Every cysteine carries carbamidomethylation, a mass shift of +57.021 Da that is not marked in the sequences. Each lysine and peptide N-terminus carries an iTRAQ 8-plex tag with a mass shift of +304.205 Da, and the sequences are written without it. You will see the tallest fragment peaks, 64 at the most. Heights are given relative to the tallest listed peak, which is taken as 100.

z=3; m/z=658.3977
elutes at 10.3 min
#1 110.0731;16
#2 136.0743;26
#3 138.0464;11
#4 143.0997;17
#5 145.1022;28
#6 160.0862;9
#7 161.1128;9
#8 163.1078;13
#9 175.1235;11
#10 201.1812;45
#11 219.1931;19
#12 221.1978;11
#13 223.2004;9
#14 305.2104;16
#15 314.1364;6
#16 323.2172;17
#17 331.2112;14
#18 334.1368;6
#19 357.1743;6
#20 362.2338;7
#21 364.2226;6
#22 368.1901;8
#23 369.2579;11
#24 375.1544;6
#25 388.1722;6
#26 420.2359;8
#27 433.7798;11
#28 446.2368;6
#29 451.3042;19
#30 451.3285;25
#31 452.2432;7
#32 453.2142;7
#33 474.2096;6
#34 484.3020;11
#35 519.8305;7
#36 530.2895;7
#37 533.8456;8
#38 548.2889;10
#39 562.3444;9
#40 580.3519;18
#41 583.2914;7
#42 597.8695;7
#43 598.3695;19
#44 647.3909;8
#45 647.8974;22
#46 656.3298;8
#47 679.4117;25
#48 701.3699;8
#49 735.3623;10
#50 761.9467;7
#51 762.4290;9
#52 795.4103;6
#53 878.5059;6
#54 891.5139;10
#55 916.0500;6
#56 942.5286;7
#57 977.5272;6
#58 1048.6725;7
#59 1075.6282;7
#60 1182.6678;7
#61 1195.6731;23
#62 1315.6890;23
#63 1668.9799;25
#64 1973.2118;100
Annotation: [(305.2104, "tag ion"), (331.2112, "y3-H2O++"), (369.2579, "b1++"), (433.7798, "b2++"), (484.3020, "b3++"), (533.8456, "b4++"), (562.3444, "y2-H2O+"), (580.3519, "y2+"), (598.3695, "b5++"), (647.8974, "b6++"), (761.9467, "b8++"), (1048.6725, "b4-H2O+")]
Proposed peptide: KETVEVVEK (0.98)
Chemical formula: C67[13C]21H153N20[15N]3O26
Precursor error: -13.2 ppm
Matched intensity: 18%
Backbone bonds with an ion: 8 of 8
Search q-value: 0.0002
Observed mass: 1972.171 Da
Order not shown by the fragments: none

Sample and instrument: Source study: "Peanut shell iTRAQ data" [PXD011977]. Species sampled: Arachis hypogaea. Sample details: run type: fraction series; material: shell; extract: high-pH reversed-phase peptide fraction; itraq channels: mixed treatment conditions. The digest was prepared with trypsin. Instrument = TripleTOF 5600.